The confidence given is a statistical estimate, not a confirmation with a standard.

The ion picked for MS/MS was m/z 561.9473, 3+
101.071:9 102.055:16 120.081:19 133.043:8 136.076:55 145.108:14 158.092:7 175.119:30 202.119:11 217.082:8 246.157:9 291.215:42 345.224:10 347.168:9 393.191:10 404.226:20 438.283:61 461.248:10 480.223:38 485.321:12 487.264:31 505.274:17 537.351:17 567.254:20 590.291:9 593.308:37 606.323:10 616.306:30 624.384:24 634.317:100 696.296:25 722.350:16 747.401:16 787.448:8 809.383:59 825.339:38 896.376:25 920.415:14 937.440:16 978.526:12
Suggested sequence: [iTRAQ4plex]-TSATEIQSELSSMR, 99%
Molecular formula: C65[13C]3H118N19[15N]O27S
Theoretical neutral mass: 1682.8267 Da
Precursor mass error: -3.9 ppm
Intensity explained: 56%
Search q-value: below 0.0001
Measured neutral mass: 1682.820 Da
Stretches of unproven order: S2-A3, S12-M13
Peak identities: 634.317: b5; 809.383: y7; 480.223: y4; 593.308: y5; 487.264: b4-18; 175.119: y1; 616.306: b5-18; 404.226: b3; 505.274: b4; 102.055: imm E; 747.401: b6; 722.350: y6; 937.440: y8; 920.415: y8-17; 145.108: tag ion; 393.191: y3; 606.323: a5; 101.071: imm Q; 246.157: b1; 590.291: y10^2+; 217.082: int SE; 158.092: y1-17

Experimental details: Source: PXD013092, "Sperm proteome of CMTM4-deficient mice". Biological source: Mus musculus. Sample details: material: sperm; itraq mix: Cmtm4 knockout and wild type. Proteolytic enzyme: trypsin. Acquisition was done on Q Exactive.